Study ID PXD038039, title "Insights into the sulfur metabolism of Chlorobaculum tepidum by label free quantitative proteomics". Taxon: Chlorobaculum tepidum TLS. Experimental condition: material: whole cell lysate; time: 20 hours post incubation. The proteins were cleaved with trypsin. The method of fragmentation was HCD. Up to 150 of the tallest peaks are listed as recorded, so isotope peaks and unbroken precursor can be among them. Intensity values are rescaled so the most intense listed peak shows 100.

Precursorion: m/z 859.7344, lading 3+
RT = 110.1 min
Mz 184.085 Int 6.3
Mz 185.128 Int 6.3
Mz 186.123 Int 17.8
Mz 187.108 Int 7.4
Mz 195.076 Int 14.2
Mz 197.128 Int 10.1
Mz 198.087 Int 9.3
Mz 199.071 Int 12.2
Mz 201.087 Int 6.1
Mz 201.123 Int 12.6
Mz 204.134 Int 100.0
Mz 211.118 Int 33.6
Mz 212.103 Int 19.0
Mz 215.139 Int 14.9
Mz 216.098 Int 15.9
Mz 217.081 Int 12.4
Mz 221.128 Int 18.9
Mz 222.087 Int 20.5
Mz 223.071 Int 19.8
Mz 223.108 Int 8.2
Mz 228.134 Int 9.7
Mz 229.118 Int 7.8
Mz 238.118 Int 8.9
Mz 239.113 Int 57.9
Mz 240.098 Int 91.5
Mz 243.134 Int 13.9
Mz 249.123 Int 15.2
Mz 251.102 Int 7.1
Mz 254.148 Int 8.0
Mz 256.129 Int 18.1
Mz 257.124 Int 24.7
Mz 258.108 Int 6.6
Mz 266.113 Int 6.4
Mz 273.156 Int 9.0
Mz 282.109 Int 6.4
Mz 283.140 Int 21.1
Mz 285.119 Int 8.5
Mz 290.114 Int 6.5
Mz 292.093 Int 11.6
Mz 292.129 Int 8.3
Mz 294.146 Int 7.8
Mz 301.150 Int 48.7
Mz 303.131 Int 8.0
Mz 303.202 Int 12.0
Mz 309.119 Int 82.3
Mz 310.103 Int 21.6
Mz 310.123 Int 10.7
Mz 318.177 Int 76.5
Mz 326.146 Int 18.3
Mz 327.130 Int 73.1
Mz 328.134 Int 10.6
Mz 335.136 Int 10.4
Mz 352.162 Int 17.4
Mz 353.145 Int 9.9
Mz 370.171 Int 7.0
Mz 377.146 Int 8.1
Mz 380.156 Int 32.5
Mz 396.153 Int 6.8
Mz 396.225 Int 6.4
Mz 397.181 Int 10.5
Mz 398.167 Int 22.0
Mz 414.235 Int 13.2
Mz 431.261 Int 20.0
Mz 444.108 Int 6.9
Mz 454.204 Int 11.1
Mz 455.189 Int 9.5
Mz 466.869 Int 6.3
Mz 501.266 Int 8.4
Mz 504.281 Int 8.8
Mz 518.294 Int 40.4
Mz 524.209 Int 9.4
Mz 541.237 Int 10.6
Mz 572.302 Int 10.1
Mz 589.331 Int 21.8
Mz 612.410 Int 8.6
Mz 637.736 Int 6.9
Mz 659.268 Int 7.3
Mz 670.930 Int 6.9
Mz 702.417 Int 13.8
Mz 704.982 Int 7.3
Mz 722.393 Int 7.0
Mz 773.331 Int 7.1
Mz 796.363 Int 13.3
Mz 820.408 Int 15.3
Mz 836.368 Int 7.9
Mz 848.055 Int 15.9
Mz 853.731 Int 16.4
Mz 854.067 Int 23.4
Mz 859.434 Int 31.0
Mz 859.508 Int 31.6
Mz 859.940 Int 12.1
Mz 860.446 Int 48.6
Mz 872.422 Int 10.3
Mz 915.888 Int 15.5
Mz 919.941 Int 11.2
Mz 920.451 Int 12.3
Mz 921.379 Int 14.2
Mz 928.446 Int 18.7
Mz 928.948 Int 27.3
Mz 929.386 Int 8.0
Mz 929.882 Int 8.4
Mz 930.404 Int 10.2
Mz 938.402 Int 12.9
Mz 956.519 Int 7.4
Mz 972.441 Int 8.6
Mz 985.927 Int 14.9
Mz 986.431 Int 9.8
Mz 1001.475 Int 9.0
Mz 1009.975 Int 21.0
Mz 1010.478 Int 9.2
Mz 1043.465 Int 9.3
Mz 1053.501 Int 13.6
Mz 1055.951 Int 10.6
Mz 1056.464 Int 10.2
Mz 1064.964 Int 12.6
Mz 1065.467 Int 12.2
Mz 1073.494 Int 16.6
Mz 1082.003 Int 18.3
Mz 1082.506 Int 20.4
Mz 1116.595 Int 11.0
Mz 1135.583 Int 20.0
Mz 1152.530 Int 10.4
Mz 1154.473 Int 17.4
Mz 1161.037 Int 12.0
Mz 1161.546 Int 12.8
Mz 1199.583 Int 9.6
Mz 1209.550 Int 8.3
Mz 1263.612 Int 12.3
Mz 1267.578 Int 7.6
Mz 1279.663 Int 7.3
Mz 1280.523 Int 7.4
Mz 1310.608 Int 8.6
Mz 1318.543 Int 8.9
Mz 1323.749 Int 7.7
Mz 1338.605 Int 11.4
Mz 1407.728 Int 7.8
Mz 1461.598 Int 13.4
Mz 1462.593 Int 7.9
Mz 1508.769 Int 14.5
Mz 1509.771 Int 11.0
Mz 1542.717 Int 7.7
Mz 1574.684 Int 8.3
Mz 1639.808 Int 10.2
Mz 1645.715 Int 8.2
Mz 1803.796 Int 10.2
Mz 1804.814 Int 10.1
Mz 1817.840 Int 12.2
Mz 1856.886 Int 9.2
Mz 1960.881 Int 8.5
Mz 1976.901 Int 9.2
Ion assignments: 204.134 -> y2 | 318.177 -> y3 | 431.261 -> y4 | 518.294 -> y5 | 589.331 -> y6 | 702.417 -> y7 | 1116.595 -> y10 | 1279.663 -> y11 | 1407.728 -> y12 | 1508.769 -> y13 | 1639.808 -> y14 | 820.408 -> y14^2+ | 928.446 -> y16^2+ | 1009.975 -> y17^2+ | 1053.501 -> y18^2+ | 1082.003 -> y19^2+ | 1161.037 -> y21^2+ | 257.124 -> b2 | 1461.598 -> b13 | 186.123 -> y2-H2O | 187.108 -> y2-NH3 | 301.150 -> y3-NH3 | 414.235 -> y4-NH3 | 501.266 -> y5-NH3 | 572.302 -> y6-NH3 | 919.941 -> y16-NH3^2+ | 1073.494 -> y19-NH3^2+ | 1152.530 -> y21-NH3^2+ | 239.113 -> b2-H2O | 240.098 -> b2-NH3 | 326.146 -> b3-H2O | 327.130 -> b3-NH3 | 397.181 -> b4-H2O | 398.167 -> b4-NH3 | 454.204 -> b5-H2O | 455.189 -> b5-NH3 | 541.237 -> b6-H2O | 1280.523 -> b12-H2O | 929.386 -> b16-H2O^2+ | 985.927 -> b17-H2O^2+ | 1064.964 -> b19-H2O^2+ | 853.731 -> prec-H2O^3+ | 185.128 -> int. IA | 198.087 -> int. QS-H2O | 199.071 -> int. SE-H2O | 201.123 -> int. SL | 215.139 -> int. EI-CO | 216.098 -> int. QS | 217.081 -> int. SE | 223.108 -> int. SY-CO | 228.134 -> int. LN | 243.134 -> int. EI | 251.102 -> int. SY | 292.129 -> int. QY | 303.131 -> int. SAGS | 328.134 -> b3-NH3 M+1 | 854.067 -> prec-H2O^3+ M+1 | 928.948 -> y16^2+ M+1 | 929.882 -> b16-H2O^2+ M+1 | 986.431 -> b17-H2O^2+ M+1 | 1010.478 -> y17^2+ M+1 | 1065.467 -> b19-H2O^2+ M+1 | 1082.506 -> y19^2+ M+1 | 1161.546 -> y21^2+ M+1 | 1462.593 -> b13 M+1 | 1509.771 -> y13 M+1
Call: QQSAGSYSEMTQYREEIASLNGK (prob. 99%)
Mods: none | Formula: C107H169N31O41S | Calculated mass: 2576.1813 Da | Cleavages seen: 16 of 22 | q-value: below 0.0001 | Protein match: Outer membrane lipoprotein BamD-like domain-containing protein (CT0640, Q8KEP6) | Residues the ladder does not order: S3-A4, S8-E9, R14-E16, G22-K23